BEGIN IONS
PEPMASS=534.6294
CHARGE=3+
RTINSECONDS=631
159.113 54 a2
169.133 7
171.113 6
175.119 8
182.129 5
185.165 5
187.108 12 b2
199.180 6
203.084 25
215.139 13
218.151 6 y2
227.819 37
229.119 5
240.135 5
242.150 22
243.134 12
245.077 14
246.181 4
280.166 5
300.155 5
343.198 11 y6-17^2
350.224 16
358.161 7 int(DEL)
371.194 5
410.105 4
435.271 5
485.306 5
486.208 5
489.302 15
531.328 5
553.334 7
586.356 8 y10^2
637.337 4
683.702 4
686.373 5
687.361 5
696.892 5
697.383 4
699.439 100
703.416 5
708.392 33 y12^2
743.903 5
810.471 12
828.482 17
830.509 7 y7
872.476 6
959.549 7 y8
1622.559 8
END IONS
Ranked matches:
#1 SVDELVEKLKNEAK: probable, 90%
Mods: none
Formula: C69H120N18O25
Theoretical neutral mass: 1600.8672 Da
Precursor error: -0.5 ppm
Share of listed intensity explained: 25%
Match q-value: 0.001

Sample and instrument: Digestion enzyme: trypsin. For these measurements the instrument was Orbitrap Exploris 240.